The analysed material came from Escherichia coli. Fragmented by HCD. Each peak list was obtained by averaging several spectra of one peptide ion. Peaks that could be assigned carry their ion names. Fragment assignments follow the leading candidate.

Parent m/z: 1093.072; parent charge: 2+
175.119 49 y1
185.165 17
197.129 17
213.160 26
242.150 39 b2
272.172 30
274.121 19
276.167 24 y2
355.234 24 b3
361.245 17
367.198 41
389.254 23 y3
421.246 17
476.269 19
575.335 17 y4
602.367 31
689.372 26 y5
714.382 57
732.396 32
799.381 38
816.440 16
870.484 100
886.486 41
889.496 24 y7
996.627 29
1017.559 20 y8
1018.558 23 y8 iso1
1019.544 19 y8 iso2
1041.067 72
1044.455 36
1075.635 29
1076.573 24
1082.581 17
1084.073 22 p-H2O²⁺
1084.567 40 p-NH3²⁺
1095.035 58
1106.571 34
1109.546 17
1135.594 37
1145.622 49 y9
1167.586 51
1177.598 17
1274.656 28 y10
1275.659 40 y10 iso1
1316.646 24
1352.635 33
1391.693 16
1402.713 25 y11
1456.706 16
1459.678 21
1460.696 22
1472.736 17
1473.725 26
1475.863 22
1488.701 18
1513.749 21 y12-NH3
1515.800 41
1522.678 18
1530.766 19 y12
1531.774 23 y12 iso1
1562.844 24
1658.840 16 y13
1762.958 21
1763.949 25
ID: QLLTAQQQEQQSLNWLTR
Estimated confidence: likely
Runners-up: QLITAQQQEQQSLNWLTR (long shot)